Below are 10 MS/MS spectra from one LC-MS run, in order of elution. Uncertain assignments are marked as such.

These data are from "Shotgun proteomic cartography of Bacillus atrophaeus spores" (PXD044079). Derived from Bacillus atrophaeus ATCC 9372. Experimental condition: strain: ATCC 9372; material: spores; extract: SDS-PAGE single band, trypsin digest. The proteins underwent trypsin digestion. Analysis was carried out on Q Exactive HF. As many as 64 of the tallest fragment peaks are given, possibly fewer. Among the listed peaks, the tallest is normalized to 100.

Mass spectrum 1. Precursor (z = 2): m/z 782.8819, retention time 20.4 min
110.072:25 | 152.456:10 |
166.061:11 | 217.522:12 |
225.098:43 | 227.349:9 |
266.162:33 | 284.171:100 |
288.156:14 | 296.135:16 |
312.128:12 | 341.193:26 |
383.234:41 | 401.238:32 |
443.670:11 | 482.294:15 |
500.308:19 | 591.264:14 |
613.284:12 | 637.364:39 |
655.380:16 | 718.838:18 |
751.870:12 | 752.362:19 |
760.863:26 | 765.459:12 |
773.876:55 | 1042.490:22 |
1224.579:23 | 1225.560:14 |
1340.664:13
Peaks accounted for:
341.193	y3 +HGK
1340.664	y13
225.098	b2 +SH
296.135	b3 +A
1224.579	b12
773.876	prec-H2O(2+)
110.072	imm. H
What it could be:
#1 SHANIGTIGHVDHGK with a sodium ion in place of a proton (+21.982 Da) (unlocalised)	tentative

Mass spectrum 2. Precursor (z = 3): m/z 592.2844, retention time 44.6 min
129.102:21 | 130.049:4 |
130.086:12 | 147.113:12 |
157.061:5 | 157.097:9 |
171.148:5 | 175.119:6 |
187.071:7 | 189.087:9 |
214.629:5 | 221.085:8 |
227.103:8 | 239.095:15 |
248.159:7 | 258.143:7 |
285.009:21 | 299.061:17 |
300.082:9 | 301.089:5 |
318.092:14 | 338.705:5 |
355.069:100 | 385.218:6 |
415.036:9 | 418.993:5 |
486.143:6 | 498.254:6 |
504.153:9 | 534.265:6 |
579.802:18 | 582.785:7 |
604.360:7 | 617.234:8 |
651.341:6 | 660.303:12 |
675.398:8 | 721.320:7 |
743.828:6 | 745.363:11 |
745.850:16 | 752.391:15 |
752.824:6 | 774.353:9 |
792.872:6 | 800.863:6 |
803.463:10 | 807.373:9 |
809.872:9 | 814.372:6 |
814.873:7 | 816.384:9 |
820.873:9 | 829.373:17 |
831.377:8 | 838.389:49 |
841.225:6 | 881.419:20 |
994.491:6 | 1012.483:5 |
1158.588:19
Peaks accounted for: none made
What it could be: unknown

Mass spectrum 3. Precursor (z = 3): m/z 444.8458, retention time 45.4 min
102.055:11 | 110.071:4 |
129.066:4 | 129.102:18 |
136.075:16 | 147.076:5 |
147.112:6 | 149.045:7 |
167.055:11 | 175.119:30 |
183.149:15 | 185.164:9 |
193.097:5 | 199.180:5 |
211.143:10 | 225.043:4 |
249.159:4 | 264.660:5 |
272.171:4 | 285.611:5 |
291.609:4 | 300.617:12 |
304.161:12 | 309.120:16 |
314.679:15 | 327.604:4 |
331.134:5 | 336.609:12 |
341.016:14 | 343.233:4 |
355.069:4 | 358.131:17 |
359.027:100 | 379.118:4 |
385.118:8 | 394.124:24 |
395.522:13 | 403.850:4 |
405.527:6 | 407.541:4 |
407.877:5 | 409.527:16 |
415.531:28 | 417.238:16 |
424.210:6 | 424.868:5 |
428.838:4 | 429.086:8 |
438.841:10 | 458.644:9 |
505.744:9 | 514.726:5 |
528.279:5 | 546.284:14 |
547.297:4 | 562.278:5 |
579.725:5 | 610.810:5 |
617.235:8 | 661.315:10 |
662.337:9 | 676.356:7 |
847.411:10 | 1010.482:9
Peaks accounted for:
175.119	y1 +R
304.161	y2 +E
417.238	y3 +I
546.284	y4 +E
661.315	y5 +D
579.725	y10(2+)
528.279	y4-H2O
147.076	a2
438.841	prec-H2O(3+)
102.055	imm. E
What it could be:
#1 SSSGLSDDEIER with a calcium ion in place of two protons (+37.947 Da); the site is not settled	good

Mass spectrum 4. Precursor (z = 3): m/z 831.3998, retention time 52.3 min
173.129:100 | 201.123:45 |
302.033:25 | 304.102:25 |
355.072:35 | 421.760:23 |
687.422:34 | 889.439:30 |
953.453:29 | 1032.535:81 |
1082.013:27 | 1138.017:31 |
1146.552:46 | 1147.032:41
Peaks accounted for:
687.422	y7
1032.535	y12
889.439	y18(2+)
953.453	y19(2+) +Q
1082.013	y21(2+) +EQ
1146.552	y22(2+) +E
201.123	b2 +SI
1138.017	y22-NH3(2+)
173.129	a2
What it could be:
#1 SIEEQQNRVC(cam)TN(deam)GGSGSGGSVIVR	fair
#2 SIEEQQN(deam)RVC(cam)TNGGSGSGGSVIVR	speculative
The site of the modification is ambiguous.

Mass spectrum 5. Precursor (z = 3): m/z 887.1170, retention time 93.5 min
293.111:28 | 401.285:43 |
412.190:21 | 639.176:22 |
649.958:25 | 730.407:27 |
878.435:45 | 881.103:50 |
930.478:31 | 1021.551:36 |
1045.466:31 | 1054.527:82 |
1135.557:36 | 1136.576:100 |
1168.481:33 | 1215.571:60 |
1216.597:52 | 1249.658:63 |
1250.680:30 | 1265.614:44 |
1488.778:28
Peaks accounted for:
401.285	y3 +LLR
730.407	y6 +DVD
1021.551	y8 +YK
1136.576	y9 +D
1249.658	y10 +I
930.478	y16(2+)
1054.527	y18(2+) +FT
1265.614	y21(2+) +VC(cam)Y
878.435	y15-NH3(2+)
881.103	prec-NH3(3+)
What it could be:
#1 KVC(cam)YFTSN(deam)GITHIDYKDVDLLR isolated at M+1	fair
#2 KVC(cam)YFTSNGITHIDYKDVDLLR isolated at M+2	speculative
Deamidation and a 13C precursor both add about 1 Da.

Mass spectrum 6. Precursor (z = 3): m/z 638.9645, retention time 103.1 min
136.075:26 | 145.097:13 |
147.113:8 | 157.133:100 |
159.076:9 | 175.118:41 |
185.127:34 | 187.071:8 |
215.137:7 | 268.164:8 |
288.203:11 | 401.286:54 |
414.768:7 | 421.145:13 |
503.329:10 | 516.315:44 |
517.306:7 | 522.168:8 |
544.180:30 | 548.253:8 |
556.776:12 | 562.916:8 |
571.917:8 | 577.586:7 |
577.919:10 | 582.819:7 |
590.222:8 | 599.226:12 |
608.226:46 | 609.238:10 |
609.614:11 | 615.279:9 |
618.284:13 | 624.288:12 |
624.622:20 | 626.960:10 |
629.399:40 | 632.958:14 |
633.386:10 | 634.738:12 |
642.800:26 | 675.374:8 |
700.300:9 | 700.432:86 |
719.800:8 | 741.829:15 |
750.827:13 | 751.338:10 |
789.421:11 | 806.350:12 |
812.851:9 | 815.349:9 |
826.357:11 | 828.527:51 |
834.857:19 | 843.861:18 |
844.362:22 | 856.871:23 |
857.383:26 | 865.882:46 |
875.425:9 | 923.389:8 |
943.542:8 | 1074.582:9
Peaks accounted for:
175.118	y1 +R
288.203	y2 +L
401.286	y3 +L
516.315	y4 +D
629.399	y5 +I
700.432	y6 +A
828.527	y7 +K
414.768	y7(2+)
943.542	y8 +D
1074.582	y9 +M
642.800	y11(2+) +GD(ca)
750.827	y13(2+) +TD
815.349	y14(2+) +E
865.882	y15(2+) +T
577.586	y15(3+)
615.279	y16(3+) +L
185.127	b2 +AL
608.226	b11(2+)
700.300	b13(2+) +AI
741.829	y13-H2O(2+)
806.350	y14-H2O(2+)
856.871	y15-H2O(2+)
857.383	y15-NH3(2+)
268.164	b3-H2O
599.226	b11-H2O(2+)
634.738	b12-H2O(2+)
157.133	a2
632.958	prec-H2O(3+)
215.137	internal LT
577.919	y15(3+) iso1
What it could be:
#1 ALTETDGDMDKAIDLLR, carrying a calcium ion in place of two protons (+37.947 Da) at an undetermined site	good

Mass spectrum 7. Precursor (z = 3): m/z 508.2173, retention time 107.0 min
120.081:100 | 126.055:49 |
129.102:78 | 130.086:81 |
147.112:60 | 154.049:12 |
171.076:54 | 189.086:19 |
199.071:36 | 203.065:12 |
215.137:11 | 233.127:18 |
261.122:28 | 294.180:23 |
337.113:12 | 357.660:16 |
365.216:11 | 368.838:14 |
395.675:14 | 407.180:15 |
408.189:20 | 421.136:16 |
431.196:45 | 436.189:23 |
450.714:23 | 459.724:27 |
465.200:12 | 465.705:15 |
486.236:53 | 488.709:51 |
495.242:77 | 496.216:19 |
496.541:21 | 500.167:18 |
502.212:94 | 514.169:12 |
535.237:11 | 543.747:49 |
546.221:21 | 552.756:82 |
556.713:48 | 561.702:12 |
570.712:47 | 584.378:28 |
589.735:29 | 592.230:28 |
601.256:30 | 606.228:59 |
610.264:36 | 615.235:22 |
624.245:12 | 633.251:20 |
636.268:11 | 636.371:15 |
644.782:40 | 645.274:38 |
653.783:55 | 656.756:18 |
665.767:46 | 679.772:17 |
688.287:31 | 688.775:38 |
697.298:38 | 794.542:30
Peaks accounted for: none made
What it could be: not identified

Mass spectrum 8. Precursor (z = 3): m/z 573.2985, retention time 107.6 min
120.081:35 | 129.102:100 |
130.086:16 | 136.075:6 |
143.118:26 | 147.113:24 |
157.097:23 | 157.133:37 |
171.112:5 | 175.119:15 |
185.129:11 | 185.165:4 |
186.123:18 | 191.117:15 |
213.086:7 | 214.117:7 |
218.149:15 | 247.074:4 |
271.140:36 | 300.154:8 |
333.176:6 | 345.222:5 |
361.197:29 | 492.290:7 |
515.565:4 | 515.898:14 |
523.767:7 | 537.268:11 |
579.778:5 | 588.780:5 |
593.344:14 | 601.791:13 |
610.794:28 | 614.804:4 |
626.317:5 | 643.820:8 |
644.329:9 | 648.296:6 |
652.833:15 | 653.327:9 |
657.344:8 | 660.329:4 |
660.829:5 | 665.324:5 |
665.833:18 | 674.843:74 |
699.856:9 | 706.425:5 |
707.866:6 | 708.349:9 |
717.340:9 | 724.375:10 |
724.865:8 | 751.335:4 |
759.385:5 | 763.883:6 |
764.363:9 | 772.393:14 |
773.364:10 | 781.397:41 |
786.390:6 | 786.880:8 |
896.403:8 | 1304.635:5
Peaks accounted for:
147.113	y1 +K
626.317	y12(2+)
674.843	y13(2+) +P
724.375	y14(2+) +V
781.397	y15(2+) +N
157.097	b2 +GV
271.140	b3 +N
130.086	y1-NH3
665.833	y13-H2O(2+)
772.393	y15-H2O(2+)
129.102	a2
What it could be:
#1 GVNVPGVSVNLPGITEK with a calcium ion in place of two protons (+37.947 Da) (unlocalised)	tentative

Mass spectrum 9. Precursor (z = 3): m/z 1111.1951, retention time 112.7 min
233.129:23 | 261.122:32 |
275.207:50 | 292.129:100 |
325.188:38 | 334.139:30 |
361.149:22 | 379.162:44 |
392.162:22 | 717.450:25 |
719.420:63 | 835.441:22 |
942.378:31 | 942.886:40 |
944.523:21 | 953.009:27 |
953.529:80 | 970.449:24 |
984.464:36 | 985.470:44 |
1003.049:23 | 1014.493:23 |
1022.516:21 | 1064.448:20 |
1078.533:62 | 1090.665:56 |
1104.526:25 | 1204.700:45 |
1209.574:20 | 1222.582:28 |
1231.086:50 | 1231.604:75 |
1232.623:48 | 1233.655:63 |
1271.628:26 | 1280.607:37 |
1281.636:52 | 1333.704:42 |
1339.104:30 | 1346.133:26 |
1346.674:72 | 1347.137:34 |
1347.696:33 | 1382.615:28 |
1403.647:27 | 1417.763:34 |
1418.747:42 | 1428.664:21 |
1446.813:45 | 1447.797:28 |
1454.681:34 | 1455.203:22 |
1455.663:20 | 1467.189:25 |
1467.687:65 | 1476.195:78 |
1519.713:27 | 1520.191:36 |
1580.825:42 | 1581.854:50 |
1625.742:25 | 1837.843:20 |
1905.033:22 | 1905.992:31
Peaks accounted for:
275.207	y2 +KK
717.450	y6
1090.665	y9 +PYI
1204.700	y10 +N
1446.813	y12 +LE
1281.636	y22(2+)
1347.137	y23(2+) +M
1428.664	y24(2+) +Y
292.129	b3 +GYA
379.162	b4 +S
970.449	b9
1064.448	b19(2+)
361.149	b4-H2O
1520.191	b27-H2O(2+)
392.162	internal PYM
What it could be:
#1 GYASPYMVTDSDKM(ox)EAVLENPYILITDKK + an aluminium ion in place of three protons (+23.958 Da) (site open)	speculative
#2 GYASPYM(ox)VTDSDKMEAVLENPYILITDKK and an aluminium ion in place of three protons (+23.958 Da), position not fixed by the fragments	speculative
The site of the modification is ambiguous.

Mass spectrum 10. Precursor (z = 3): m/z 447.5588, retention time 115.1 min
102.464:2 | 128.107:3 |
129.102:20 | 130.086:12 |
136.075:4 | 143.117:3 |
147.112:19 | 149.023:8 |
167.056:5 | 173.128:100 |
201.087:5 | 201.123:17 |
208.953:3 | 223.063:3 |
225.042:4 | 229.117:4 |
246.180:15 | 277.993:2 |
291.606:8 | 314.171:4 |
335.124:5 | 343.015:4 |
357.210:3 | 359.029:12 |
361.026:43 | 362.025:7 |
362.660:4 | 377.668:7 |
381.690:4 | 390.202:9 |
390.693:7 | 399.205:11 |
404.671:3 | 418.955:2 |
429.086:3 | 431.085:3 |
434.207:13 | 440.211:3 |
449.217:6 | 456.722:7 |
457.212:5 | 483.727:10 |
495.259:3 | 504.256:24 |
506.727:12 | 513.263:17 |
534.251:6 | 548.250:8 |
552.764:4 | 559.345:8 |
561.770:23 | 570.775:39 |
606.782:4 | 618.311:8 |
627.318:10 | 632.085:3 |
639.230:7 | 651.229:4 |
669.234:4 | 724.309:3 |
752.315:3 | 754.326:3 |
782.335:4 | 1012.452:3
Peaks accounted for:
147.112	y1 +K
246.180	y2 +V
559.345	y5 +IAE
456.722	y8(2+) +D(ca)SI
513.263	y9(2+) +L
570.775	y10(2+) +D
627.318	y11(2+) +L
201.123	b2 +SL
669.234	b6
129.102	y1-H2O
130.086	y1-NH3
357.210	y3-H2O
504.256	y9-H2O(2+)
561.770	y10-H2O(2+)
618.311	y11-H2O(2+)
651.229	b6-H2O
173.128	a2
201.087	internal AE
229.117	internal LD
314.171	internal IAE
What it could be:
#1 SLDLDSIIAEVK + a calcium ion in place of two protons (+37.947 Da) (site open)	good